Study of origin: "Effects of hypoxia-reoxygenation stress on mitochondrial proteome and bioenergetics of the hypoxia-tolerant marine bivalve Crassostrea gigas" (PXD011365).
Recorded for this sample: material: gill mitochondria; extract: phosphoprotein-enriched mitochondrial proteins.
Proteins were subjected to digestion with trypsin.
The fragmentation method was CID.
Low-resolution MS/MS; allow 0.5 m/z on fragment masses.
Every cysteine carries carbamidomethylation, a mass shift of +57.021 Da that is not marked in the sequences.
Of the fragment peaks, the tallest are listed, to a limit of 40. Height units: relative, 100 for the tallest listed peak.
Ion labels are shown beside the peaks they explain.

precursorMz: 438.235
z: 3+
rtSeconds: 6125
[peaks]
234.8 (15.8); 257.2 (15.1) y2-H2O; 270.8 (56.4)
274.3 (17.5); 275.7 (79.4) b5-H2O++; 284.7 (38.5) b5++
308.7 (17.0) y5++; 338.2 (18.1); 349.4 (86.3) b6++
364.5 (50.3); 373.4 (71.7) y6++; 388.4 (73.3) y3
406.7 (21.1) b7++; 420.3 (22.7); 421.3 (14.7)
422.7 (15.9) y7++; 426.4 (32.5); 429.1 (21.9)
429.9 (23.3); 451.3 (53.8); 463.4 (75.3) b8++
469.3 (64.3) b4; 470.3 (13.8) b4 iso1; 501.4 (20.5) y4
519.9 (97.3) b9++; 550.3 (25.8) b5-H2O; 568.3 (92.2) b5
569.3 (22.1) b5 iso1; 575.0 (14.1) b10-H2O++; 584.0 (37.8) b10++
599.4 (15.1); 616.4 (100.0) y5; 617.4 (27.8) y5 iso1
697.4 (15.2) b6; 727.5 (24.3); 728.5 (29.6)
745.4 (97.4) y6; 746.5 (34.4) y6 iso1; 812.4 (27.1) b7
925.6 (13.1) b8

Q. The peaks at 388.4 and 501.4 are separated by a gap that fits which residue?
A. The separation is 113.0, consistent with leucine or isoleucine (L/I) at residue mass 113.1.

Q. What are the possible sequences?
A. HLMSVEDLLQK (99%)